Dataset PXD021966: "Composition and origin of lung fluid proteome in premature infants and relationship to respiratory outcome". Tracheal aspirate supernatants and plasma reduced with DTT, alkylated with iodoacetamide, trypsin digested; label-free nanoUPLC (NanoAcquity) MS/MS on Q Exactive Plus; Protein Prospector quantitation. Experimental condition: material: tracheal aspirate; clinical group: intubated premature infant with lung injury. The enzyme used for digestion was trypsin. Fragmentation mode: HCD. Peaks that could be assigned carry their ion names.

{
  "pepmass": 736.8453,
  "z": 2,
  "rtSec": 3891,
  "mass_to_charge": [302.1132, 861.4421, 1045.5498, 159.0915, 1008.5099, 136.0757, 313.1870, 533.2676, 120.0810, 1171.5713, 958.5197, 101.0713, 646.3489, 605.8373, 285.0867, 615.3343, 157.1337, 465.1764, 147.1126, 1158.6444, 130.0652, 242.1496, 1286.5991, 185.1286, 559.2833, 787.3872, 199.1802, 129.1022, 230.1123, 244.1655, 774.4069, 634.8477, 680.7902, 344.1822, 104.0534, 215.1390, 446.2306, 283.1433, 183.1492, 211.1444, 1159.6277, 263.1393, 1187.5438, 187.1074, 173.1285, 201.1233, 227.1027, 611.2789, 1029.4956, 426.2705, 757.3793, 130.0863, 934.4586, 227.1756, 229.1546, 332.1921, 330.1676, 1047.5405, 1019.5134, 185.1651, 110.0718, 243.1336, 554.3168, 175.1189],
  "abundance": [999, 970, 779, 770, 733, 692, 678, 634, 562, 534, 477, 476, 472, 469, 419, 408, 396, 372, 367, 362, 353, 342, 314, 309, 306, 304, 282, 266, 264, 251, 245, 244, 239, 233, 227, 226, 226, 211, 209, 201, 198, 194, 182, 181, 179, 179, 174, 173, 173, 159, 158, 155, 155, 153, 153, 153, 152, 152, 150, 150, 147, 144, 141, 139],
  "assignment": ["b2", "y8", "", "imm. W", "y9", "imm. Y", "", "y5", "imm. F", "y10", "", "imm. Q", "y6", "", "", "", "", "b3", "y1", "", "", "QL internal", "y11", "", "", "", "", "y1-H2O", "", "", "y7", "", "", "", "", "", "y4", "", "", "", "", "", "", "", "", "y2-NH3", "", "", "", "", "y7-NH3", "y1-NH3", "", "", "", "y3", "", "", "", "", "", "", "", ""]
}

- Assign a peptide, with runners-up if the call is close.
  - WDYFSQLSNNAK (confidence 99%)